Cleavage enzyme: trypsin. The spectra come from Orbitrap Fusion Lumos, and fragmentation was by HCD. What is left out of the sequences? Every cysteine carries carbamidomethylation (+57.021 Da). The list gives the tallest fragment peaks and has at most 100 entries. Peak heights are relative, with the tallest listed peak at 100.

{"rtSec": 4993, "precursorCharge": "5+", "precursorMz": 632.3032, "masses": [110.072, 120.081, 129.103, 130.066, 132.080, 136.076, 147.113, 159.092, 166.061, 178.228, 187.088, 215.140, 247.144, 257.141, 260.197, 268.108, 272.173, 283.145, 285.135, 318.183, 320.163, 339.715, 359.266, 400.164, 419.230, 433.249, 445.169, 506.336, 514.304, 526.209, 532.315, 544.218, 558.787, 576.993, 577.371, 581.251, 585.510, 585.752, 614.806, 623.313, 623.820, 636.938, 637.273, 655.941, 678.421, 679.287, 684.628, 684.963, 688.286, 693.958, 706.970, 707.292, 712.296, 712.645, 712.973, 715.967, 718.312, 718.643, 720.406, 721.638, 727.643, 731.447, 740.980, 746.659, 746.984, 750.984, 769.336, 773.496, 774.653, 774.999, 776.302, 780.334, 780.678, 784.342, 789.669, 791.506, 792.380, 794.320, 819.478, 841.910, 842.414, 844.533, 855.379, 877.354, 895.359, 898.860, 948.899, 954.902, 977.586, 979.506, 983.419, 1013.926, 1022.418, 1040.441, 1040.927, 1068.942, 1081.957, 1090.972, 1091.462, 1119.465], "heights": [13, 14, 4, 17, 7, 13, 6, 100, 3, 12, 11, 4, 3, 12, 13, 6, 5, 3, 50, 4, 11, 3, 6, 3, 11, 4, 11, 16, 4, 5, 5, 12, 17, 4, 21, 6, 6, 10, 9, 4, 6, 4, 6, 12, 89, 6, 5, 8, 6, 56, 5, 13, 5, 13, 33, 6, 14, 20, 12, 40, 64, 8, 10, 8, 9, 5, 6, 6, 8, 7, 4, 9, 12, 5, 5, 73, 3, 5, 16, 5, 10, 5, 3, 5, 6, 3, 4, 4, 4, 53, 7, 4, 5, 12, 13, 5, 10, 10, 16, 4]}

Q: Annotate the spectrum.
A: 147.113 -> y1 +K | 260.197 -> y2 +L | 359.266 -> y3 +V | 506.336 -> y4 +F | 577.371 -> y5 +A | 678.421 -> y6 +T | 339.715 -> y6(2+) | 791.506 -> y7 +L | 977.586 -> y8 +W | 285.135 -> b2 +HF | 400.164 -> b3 +D | 544.218 -> b5 +GS | 794.320 -> b7 +YS | 895.359 -> b8 +T | 954.902 -> b17(2+) | 636.938 -> b17(3+) | 983.419 -> b18(2+) +G | 655.941 -> b18(3+) | 1040.441 -> b19(2+) +N | 693.958 -> b19(3+) | 1090.972 -> b20(2+) +T | 727.643 -> b20(3+) | 789.669 -> b21(3+) +W | 129.103 -> y1-H2O | 773.496 -> y7-H2O | 526.209 -> b5-H2O | 776.302 -> b7-H2O | 877.354 -> b8-H2O | 1081.957 -> b20-H2O(2+) | 257.141 -> a2 | 215.140 -> int(LT) | 247.144 -> int(FV) | 318.183 -> int(AFV) | 320.163 -> int(TAF) | 419.230 -> int(TAFV) | 433.249 -> int(LTAF) | 110.072 -> immonium H | 120.081 -> immonium F | 136.076 -> immonium Y | 159.092 -> immonium W | 637.273 -> b17(3+) iso1

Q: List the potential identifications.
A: HFDGSYSTFGEHRGNSEGNTWLTAFVLK
Conf.: almost certain
Lower-ranked matches: none

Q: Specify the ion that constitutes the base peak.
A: That's immonium W at m/z 159.092, in other words the immonium ion of tryptophan.

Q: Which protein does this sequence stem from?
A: Alpha-2-macroglobulin (A2M, Q7SIH1, Bos taurus), residues 1057 to 1084.